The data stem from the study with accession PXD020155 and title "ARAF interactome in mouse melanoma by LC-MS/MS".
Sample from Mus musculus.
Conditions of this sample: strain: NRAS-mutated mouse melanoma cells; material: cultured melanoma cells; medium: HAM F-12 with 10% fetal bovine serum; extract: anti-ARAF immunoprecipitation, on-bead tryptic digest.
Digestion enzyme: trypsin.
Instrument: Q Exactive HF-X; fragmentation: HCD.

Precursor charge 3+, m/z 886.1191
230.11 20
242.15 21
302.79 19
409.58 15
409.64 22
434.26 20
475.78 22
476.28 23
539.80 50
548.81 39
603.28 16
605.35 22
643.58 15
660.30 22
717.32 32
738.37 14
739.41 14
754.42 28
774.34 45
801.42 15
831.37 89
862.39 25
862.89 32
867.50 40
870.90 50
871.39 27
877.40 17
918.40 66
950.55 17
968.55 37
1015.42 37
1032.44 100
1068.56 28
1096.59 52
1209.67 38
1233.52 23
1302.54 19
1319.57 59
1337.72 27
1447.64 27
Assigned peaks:
603.28  y9
660.30  y10 +G
717.32  y11 +G
774.34  y12 +G
831.37  y13 +G
918.40  y14 +S
1032.44  y15 +N
1319.57  y18 +SSL
1447.64  y19 +Q
754.42  b6
867.50  b7 +L
434.26  b7 2+
968.55  b8 +T
1096.59  b9 +Q
548.81  b9 2+
1209.67  b10 +I
605.35  b10 2+
1015.42  y15-NH3
475.78  b8-H2O 2+
539.80  b9-H2O 2+
230.11  int. TQ
242.15  int. QI
476.28  b8-H2O 2+ iso1
Peptide matches: {"QVLRQELTQIQSSLNSGGGGGGGGGGGGK": "90%"}
Mods: none
Formula: C107H182N38O41
Error: +1.1 ppm
Intensity explained: 70%
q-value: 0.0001
From protein: Zinc finger CCHC domain-containing protein 14 (Zcchc14, Q8VIG0)
Residues: 14-42
Stretches of unproven order: Q1-E6, S12-L14, G21-K29